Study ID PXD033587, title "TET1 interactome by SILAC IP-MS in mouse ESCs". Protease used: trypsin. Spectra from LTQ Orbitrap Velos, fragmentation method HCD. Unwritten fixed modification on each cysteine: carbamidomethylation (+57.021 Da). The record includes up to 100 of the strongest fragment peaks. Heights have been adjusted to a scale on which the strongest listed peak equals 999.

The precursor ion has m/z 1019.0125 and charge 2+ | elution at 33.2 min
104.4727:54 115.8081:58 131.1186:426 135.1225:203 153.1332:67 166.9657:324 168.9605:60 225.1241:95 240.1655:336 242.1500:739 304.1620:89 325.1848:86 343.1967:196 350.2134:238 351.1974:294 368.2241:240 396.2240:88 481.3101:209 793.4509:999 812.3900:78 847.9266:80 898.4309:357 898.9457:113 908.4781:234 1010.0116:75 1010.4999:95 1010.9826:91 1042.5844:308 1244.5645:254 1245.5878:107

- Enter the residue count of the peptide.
  Number of residues: 18.

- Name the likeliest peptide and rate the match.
  LQTASDESYK[Label:13C(6)]DPTNIQSK[Label:13C(6)] (prob. 99%)

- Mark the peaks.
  [(153.13, "y1"), (240.17, "y2"), (368.22, "y3"), (481.31, "y4"), (793.45, "y7"), (908.48, "y8"), (1042.58, "y9"), (812.39, "y14++"), (847.93, "y15++"), (898.43, "y16++"), (242.15, "b2"), (343.20, "b3"), (1244.56, "b11"), (135.12, "y1-H2O"), (350.21, "y3-H2O"), (351.20, "y3-NH3"), (225.12, "b2-NH3"), (325.18, "b3-H2O"), (396.22, "b4-H2O"), (1010.01, "prec-H2O++"), (1010.50, "prec-NH3++")]

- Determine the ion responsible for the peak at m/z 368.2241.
  For m/z 368.2241, the assignment is y3: the last 3 residues (QSK), charge 1+.

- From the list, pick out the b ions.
  b2, b3 and b11.

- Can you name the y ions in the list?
  y1, y2, y3, y4, y7, y8, y9, y14, y15 and y16.